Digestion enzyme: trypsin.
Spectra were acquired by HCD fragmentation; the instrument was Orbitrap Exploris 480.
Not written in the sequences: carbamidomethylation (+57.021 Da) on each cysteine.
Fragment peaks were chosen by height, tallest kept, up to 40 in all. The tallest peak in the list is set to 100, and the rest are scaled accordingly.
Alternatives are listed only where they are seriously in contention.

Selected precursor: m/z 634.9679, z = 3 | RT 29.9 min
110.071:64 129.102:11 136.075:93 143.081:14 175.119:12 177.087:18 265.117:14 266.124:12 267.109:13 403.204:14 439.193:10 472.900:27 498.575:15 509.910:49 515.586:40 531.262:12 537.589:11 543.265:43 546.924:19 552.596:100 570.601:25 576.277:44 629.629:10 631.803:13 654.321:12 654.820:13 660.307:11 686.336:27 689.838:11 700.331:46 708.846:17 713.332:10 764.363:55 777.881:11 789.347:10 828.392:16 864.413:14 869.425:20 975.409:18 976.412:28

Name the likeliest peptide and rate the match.
YGQHNIGVHQQHQQAAS (confident, 99%)

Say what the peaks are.
177.09 is y2, 777.88 is y14++, 713.33 is b6, 869.43 is b8, 631.80 is b11++, 700.33 is b12++, 764.36 is b13++, 828.39 is b14++, 110.07 is imm H, 136.08 is imm Y

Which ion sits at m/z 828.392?
The peak at m/z 828.392 is the ion b14++, which here means the first 14 residues (YGQHNIGVHQQHQQ), charge 2+.